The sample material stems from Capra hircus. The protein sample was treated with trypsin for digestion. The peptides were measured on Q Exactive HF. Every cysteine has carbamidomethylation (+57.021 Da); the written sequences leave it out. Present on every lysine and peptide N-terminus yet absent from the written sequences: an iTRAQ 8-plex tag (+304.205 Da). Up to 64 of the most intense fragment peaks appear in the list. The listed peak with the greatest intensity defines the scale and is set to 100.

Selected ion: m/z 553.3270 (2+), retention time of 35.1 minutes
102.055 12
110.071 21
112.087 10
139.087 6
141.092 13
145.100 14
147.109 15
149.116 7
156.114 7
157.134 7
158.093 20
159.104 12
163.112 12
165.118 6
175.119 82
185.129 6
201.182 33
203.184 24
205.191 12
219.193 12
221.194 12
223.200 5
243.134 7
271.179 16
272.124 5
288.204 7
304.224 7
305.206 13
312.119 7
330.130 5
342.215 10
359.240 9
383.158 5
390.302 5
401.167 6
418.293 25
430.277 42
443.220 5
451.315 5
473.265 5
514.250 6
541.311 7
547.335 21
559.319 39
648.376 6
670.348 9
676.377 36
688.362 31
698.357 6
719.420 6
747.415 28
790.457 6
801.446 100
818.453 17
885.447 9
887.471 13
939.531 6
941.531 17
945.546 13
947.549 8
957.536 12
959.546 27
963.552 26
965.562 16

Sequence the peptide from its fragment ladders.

A neutral mass of 1104.639 Da follows from the precursor at m/z 553.3270 with charge 2+.

y ladder, read from the C-terminal end, beginning with water plus a proton (19.018):
y1 175.119: +156.101 = R
y2 288.204: +113.085 = L/I
y3 359.240: +71.036 = A
y4 430.277: +71.037 = A
y5 559.319: +129.042 = E
y6 688.362: +129.043 = E
From the last y ion to the whole peptide (MH+): 417.28 = L/I with the terminal +304.21

The b-ion series, read from the N-terminus, with a start of 1.007 (one proton):
b1 418.293: +417.286 = L/I with the terminal +304.21
b2 547.335: +129.042 = E
b3 676.377: +129.042 = E
b4 747.415: +71.038 = A
b5 818.453: +71.038 = A
From the last b ion up to MH+ less water: 269.18 = tentatively L/I + R, order unknown

LEEAALR matches; calculated mass 1104.645 Da. Note that the steps do not separate L from I.

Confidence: 99%
Labelled peaks:
y1 175.119
y2 288.204
y3 359.240
y4 430.277
y5 559.319
y6 688.362
b1 418.293
b2 547.335
b3 676.377
b4 747.415
b5 818.453
y1-17 158.093
y2-17 271.179
y3-17 342.215
y5-18 541.311
y6-18 670.348
a1 390.302
a3 648.376
a4 719.420
a5 790.457
internal-AL-28 157.134
internal-AL 185.129
internal-EAA 272.124
internal-EEA-18 312.119
internal-EEA 330.130
internal-EEAA 401.167
Imm-E 102.055
Imm-R-17 112.087